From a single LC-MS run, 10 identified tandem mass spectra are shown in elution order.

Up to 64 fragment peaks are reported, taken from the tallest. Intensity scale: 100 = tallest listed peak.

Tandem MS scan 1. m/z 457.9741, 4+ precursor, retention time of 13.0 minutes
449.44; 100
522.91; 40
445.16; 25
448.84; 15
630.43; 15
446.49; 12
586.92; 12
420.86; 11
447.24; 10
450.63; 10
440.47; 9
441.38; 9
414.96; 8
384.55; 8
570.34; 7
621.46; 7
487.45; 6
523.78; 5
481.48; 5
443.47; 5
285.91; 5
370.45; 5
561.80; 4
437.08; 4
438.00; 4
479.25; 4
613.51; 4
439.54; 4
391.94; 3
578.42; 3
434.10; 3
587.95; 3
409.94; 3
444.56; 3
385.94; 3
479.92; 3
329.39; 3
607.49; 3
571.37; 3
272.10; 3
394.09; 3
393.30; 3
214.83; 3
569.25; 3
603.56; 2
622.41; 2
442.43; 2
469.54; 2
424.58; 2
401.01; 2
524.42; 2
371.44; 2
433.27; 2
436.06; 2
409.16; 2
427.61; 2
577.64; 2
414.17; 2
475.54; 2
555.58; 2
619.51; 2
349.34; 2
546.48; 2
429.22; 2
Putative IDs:
#1 KLQAESQSEKDM[+15.9949]YQK - high, 99%
Modified residues: oxidation on M12
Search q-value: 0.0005
Observed mass: 1827.867 Da
Fragment annotation:
414.96	y6++ or y10-H2O+++
420.86	y10+++
522.91	y8++
570.34	b5
571.37	b5 M+1
586.92	y9++
630.43	y10++

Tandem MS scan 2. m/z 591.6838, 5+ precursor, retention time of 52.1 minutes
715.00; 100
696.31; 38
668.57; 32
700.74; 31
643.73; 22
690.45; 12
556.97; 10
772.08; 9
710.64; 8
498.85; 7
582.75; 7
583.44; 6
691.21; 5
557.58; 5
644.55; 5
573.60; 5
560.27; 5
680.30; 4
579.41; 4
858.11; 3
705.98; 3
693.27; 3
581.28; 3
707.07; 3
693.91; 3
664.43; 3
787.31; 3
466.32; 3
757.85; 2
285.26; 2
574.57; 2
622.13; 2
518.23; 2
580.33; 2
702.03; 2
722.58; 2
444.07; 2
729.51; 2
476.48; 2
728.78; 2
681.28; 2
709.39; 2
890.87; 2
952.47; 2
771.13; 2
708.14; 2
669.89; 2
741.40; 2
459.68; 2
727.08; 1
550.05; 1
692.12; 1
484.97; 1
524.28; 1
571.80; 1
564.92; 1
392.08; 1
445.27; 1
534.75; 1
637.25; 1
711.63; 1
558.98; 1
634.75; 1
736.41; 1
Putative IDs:
#1 VGQVSYHDPSKQDQGFTKPYSEETAR - fairly high, 90%
Modified residues: none
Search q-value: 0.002
Observed mass: 2953.383 Da
Fragment annotation:
285.26	b3
668.57	b18+++
690.45	y18+++
700.74	b19+++

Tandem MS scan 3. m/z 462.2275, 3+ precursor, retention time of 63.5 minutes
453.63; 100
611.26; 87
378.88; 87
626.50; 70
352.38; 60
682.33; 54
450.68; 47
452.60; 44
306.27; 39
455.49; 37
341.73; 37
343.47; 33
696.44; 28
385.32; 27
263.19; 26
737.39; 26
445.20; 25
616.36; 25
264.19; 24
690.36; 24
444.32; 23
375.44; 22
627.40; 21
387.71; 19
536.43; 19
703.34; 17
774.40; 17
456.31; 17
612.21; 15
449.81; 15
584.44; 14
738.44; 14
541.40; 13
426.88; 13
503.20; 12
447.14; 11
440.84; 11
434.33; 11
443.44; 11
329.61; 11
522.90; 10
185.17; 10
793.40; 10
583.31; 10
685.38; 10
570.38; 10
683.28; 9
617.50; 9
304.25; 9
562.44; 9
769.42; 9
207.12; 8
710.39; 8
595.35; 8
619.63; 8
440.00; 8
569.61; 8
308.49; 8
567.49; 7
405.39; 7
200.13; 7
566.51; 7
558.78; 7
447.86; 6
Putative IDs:
#1 KYPNLSAFC[+57.0215]ER - high, 99%
Modified residues: carbamidomethylation on C9
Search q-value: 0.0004
Observed mass: 1383.661 Da
Fragment annotation:
304.25	y2
306.27	y4++
308.49	b5++
341.73	y5++
352.38	b6++
378.88	b7-H2O++
385.32	y6++
387.71	b7++
447.14	y3-NH3
503.20	b4
541.40	b9++
611.26	y4
612.21	y4 M+1
616.36	b5
617.50	b5 M+1
682.33	y5
683.28	y5 M+1
703.34	b6
769.42	y6
774.40	b7

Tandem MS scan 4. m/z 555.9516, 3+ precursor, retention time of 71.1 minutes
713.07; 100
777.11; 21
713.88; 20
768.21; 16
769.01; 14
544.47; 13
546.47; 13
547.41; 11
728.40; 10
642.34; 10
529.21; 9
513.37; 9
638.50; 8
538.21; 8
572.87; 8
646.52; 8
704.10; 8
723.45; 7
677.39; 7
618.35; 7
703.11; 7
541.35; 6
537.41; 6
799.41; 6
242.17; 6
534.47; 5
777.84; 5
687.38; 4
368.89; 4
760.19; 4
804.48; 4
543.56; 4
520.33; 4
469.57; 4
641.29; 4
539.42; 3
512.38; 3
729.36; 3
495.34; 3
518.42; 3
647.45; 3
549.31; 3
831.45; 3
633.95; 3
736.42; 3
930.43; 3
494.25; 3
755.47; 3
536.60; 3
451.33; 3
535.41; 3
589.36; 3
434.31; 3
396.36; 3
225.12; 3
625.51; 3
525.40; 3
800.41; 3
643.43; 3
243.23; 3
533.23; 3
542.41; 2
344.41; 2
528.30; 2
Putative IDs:
#1 IQASHAQMASFVFTK - high, 99%
Modified residues: none
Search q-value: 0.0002
Observed mass: 1664.833 Da
Fragment annotation:
242.17	b2
494.25	y4
513.37	b10++
537.41	b5
633.95	y11++
641.29	y5
677.39	y12++
713.07	y13++
728.40	y6
729.36	y6 M+1
736.42	b7
768.21	y14-H2O++ or y14-NH3++
777.11	y14++
799.41	y7
800.41	y7 M+1
930.43	y8

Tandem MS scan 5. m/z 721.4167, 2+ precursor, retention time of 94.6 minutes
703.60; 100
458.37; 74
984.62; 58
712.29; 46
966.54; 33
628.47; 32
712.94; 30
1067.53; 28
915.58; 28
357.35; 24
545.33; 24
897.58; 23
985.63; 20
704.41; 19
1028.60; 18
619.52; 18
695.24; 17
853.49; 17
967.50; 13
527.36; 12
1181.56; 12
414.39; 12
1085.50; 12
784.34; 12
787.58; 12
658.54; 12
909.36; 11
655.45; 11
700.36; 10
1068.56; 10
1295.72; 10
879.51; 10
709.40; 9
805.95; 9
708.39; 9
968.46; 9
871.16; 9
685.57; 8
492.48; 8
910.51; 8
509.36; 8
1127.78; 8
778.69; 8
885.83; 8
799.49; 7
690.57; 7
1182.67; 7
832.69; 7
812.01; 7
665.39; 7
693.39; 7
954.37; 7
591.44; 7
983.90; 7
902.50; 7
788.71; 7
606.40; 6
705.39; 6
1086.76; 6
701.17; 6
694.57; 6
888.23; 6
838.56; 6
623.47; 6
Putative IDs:
#1 SVQVLQEISTPLK - high, 99%
Modified residues: none
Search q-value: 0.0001
Observed mass: 1440.819 Da
Fragment annotation:
357.35	y3
414.39	b4
458.37	y4
509.36	b5-H2O
527.36	b5
545.33	y5
628.47	y11++
655.45	b6
658.54	y6
712.29	precursor-H2O++
784.34	b7
787.58	y7
788.71	y7 M+1
879.51	b8-H2O
897.58	b8
915.58	y8
966.54	b9-H2O
967.50	b9-H2O M+1
984.62	b9
985.63	b9 M+1
1028.60	y9
1085.50	b10
1127.78	y10
1182.67	b11
1295.72	b12

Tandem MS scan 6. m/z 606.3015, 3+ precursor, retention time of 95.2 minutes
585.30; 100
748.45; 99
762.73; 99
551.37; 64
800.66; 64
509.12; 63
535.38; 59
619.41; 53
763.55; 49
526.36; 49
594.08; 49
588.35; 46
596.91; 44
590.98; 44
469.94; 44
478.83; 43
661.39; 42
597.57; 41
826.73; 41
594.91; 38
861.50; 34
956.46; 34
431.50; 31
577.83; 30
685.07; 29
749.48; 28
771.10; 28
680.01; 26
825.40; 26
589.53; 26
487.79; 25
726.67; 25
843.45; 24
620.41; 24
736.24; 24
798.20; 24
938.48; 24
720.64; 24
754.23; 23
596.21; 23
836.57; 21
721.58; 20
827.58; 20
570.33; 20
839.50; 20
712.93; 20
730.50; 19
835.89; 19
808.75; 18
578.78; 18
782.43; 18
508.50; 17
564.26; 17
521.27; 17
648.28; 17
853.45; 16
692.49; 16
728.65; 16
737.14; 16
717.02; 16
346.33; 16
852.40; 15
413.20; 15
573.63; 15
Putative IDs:
#1 EFEHQTALLEC[+57.0215]LQAK - high, 99%
Modified residues: carbamidomethylation on C11
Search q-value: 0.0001
Observed mass: 1815.883 Da
Fragment annotation:
346.33	y3
431.50	y7++
478.83	b8++
487.79	y8++
535.38	b9++
619.41	y5
620.41	y5 M+1
680.01	b11++
748.45	y6
749.48	y6 M+1
771.10	y13++
800.66	b13++
843.45	b7
861.50	y7
956.46	b8

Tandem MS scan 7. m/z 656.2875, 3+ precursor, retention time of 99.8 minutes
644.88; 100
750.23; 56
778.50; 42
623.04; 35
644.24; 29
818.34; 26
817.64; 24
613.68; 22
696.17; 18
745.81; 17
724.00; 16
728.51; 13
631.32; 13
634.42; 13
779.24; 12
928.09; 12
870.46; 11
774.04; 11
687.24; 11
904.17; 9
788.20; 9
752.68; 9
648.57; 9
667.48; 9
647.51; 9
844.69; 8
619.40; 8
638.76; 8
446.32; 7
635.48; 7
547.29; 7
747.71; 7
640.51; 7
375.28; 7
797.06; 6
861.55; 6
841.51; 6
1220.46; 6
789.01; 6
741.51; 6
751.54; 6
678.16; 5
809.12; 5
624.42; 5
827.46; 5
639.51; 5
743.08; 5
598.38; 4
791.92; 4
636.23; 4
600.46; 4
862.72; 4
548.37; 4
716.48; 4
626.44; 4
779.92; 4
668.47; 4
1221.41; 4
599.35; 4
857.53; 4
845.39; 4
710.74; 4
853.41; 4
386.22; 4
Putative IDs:
#1 NEAAMQAMDEELSTAEAR - high, 99%
Modified residues: none
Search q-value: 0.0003
Observed mass: 1965.841 Da
Fragment annotation:
375.28	y3
386.22	b4
446.32	y4
547.29	y5
626.44	y11++
634.42	y6
667.48	b12++
716.48	b7
797.06	b15++
861.55	b16++
1220.46	b11
1221.41	b11 M+1

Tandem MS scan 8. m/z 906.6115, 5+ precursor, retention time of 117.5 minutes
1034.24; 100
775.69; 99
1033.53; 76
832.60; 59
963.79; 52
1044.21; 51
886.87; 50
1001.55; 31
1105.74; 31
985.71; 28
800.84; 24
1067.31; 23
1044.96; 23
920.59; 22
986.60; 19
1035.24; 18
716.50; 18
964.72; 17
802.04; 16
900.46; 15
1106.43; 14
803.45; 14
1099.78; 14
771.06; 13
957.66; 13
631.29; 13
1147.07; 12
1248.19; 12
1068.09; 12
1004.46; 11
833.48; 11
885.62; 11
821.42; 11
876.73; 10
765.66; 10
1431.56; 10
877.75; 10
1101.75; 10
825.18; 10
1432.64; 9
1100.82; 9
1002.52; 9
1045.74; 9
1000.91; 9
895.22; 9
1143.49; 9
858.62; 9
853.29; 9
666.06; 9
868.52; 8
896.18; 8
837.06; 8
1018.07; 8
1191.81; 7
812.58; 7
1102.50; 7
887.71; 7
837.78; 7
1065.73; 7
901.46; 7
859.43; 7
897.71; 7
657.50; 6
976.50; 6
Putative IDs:
#1 AKNWASSLDELDTPIETYSDYC[+57.0215]PTVAAGTDKHEYTSYSSR - fairly high, 90%
Modified residues: carbamidomethylation on C22
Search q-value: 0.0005
Observed mass: 4528.021 Da
Fragment annotation:
666.06	b12++
716.50	b13++
821.42	b15++
832.60	y22+++
837.06	y15++
858.62	b8
886.87	y23+++ or y16++
920.59	y24+++
963.79	y25+++
985.71	y18++
1001.55	y26+++
1018.07	b18++
1033.53	y27+++
1065.73	y19++
1067.31	y28+++
1102.50	b10
1105.74	y29+++
1143.49	y30+++
1147.07	y20++
1248.19	y22++
1431.56	b13
1432.64	b13 M+1

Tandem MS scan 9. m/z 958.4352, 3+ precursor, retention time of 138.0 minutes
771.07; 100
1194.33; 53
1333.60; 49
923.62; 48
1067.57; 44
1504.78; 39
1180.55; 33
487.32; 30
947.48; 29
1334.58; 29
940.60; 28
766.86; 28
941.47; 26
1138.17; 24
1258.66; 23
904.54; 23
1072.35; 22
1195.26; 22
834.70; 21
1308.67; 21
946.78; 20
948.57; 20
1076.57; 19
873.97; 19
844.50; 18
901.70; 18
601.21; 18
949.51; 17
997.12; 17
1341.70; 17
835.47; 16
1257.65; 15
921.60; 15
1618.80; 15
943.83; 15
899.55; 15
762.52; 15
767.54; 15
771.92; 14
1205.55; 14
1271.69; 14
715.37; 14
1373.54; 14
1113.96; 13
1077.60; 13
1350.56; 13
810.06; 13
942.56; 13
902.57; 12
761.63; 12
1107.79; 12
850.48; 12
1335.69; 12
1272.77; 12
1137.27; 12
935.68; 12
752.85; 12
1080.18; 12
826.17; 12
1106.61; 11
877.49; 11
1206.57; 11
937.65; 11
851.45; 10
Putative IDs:
#1 HYFAEWIEEQPWGQIDENNPSQR - high, 99%
Modified residues: none
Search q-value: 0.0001
Observed mass: 2872.284 Da
Fragment annotation:
487.32	y4
715.37	y6
771.07	y13++
844.50	y7
899.55	y15++
901.70	b14++
947.48	b7
948.57	b7 M+1
1076.57	b8
1077.60	b8 M+1
1080.18	b17++
1137.27	b18++
1194.33	b19++
1205.55	b9
1206.57	b9 M+1
1257.65	y11
1333.60	b10
1334.58	b10 M+1

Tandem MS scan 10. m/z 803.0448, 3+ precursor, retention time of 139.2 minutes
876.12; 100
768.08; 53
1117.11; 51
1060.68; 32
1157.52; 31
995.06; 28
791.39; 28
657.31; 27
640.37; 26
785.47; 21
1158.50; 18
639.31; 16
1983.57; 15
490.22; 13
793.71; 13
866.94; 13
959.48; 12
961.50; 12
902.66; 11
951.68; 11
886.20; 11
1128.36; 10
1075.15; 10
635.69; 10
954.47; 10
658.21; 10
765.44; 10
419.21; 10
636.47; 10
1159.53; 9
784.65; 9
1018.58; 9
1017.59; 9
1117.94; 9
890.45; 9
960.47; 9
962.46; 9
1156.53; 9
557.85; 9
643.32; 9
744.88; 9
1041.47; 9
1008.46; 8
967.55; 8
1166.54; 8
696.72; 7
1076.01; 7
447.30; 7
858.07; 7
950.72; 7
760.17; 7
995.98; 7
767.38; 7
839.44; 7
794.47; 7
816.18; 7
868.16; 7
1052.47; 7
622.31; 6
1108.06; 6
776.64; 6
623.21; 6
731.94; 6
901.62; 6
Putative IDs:
#1 QTVTNIPGSSFFSSDDSFAMIR - fairly high, 90%
Modified residues: none
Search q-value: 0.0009
Observed mass: 2406.113 Da
Fragment annotation:
419.21	y3
490.22	y4
557.85	b11-H2O++
639.31	b6-H2O
640.37	b12++ or b6-NH3
657.31	b6
658.21	b6 M+1
784.65	b15++
839.44	y7
866.94	y16-H2O++
876.12	y16++
886.20	b17++
954.47	y8
959.48	b18++
967.55	b10-H2O
995.06	b19++
1041.47	y9
1060.68	b20++
1108.06	b21-H2O++
1117.11	b21++
1128.36	y10

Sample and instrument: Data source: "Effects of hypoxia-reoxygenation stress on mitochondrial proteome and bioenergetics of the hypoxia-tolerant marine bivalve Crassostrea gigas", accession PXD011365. Sample origin: Magallana gigas. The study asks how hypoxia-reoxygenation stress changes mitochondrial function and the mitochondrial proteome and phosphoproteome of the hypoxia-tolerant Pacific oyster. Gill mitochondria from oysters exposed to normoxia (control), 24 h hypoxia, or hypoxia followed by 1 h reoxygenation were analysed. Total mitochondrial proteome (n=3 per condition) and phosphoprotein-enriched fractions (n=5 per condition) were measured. Digestion was done with trypsin. Frag. method: CID. Low-resolution MS/MS; allow 0.5 m/z on fragment masses.